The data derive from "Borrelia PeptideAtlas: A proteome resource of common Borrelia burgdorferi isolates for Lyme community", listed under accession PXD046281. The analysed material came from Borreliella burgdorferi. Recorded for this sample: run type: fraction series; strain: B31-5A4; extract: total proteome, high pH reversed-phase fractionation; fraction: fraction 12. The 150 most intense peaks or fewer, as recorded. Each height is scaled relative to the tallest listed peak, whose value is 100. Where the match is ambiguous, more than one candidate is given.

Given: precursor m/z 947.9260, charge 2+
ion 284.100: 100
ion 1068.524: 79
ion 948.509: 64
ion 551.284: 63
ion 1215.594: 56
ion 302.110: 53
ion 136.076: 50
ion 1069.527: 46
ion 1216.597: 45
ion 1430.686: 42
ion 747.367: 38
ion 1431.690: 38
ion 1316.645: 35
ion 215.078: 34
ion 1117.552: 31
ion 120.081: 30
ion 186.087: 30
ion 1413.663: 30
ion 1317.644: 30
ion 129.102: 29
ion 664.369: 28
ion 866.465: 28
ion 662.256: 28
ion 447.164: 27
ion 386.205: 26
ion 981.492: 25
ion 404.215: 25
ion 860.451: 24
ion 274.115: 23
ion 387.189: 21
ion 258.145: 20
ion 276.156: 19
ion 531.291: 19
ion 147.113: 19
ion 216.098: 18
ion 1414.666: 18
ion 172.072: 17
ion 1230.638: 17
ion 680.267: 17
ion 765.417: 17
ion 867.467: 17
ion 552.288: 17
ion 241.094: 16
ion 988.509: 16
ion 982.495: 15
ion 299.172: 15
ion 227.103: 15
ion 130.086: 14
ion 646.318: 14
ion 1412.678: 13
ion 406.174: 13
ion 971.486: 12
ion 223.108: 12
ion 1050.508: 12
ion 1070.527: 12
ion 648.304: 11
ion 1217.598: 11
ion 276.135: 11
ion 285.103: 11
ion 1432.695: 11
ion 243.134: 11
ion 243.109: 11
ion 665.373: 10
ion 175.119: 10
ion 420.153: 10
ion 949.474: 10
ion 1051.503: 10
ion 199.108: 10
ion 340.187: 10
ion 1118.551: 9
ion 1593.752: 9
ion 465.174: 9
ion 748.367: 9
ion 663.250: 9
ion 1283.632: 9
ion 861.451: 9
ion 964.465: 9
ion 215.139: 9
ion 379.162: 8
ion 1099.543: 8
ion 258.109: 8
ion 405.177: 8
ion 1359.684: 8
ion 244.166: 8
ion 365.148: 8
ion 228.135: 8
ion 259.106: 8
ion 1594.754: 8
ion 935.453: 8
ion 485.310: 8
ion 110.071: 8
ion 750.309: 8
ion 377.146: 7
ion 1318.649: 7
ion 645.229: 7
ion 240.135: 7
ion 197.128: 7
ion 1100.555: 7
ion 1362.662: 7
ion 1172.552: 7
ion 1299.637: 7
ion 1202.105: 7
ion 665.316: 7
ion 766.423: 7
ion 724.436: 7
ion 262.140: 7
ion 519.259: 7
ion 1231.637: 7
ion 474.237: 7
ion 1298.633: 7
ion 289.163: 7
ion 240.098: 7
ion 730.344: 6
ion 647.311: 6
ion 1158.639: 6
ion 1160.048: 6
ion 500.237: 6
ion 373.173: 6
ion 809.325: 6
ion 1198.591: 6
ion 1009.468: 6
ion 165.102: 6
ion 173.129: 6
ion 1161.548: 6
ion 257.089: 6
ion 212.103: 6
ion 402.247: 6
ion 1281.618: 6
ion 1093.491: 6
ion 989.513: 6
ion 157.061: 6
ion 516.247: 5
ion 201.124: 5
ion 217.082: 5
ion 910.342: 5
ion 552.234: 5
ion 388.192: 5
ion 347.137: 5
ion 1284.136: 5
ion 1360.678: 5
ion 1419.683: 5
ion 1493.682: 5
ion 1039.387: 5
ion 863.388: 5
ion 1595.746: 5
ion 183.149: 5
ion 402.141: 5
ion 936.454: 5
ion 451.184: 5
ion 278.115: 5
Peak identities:
y1: 147.113
y2: 276.156
y3: 404.215
y4: 551.284
y5: 664.369
y6: 765.417
y7: 866.465
y8: 981.492
y9: 1068.524
y10: 1215.594
y11: 1316.645
y12: 1430.686
y13: 1593.752
y1-H2O: 129.102
y1-NH3: 130.086
y2-H2O: 258.145
y3-H2O: 386.205
y3-NH3: 387.189
y8-NH3: 964.465
y9-H2O: 1050.508
y11-H2O: 1298.633
y12-H2O: 1412.678
y12-NH3: 1413.663
internal TL-H2O: 197.128
internal TL: 215.139
internal NT: 216.098
internal DT: 217.082
internal QE-H2O: 240.098
internal QE: 258.109
internal FQ: 276.135
internal YN: 278.115
internal SYN-H2O: 347.137
internal SYN: 365.148
internal YNT: 379.162
internal FQE: 405.177
internal TFSD: 451.184
imm(F): 120.081
imm(Y): 136.076
y3-NH3 isotope: 388.192
y4 isotope: 552.288
y5 isotope: 665.373
y6 isotope: 766.423
y7 isotope: 867.467
y8 isotope: 982.495
y9-H2O isotope: 1051.503
y9 isotope: 1069.527
y9 2nd isotope: 1070.527
y10 isotope: 1216.597
y10 2nd isotope: 1217.598
y11-H2O isotope: 1299.637
y11 isotope: 1317.644
y11 2nd isotope: 1318.649
y12-NH3 isotope: 1414.666
y12 isotope: 1431.690
y12 2nd isotope: 1432.695
y13 isotope: 1594.754
y13 2nd isotope: 1595.746
Best hit: [+42.0106]-GN[+0.9840]SYNTFSDTTLFQEK
Conf.: 0.99
Modifications: acetylation on the N-terminus and deamidation on N2
Molecular formula: C83H119N19O32
Calculated mass: 1893.8269 Da
Precursor error: +5.6 ppm
Bond coverage: 13 of 15